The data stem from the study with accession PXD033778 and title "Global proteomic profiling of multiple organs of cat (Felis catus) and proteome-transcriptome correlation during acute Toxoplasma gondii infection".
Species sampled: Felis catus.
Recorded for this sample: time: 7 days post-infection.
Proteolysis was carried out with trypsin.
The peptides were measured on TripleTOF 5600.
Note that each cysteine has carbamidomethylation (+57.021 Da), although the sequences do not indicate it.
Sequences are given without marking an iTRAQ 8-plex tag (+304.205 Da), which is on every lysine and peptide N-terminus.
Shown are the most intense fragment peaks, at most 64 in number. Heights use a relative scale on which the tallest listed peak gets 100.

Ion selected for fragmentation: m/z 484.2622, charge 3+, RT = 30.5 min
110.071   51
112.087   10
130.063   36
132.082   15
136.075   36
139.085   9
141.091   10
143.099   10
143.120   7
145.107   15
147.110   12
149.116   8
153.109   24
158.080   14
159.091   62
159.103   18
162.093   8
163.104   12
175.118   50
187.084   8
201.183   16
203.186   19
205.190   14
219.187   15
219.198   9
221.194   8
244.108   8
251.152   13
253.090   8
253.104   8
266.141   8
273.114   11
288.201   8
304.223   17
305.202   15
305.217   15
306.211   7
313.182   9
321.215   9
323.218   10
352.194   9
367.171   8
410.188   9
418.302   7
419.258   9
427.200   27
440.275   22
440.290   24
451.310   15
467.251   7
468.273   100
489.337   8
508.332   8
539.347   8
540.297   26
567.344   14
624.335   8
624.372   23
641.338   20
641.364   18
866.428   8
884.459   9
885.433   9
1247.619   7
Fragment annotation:
- 175.118: y1 +R
- 427.200: y3 +HD
- 540.297: y4 +L
- 641.338: y5 +T
- 468.273: b1 +Y
- 567.344: b2 +V
- 624.372: b3 +G
- 273.114: y2-NH3
- 866.428: y7-H2O
- 440.275: a1
- 539.347: a2
- 244.108: int. GW
- 110.071: imm. H
- 112.087: imm. R-NH3
- 136.075: imm. Y
- 159.091: imm. W
Possible peptides:
- YVGWTLHDR: 0.99
Modifications: only the fixed ones; Molecular formula: C60[13C]7H99N18[15N]O17; Calculated monoisotopic mass: 1449.7672 Da; Precursor mass error: -1.6 ppm; Explained intensity: 45%; Source protein: Cohesin subunit SA (STAG1, A0ABI7Z6W6); Order not shown by the fragments: H7-D8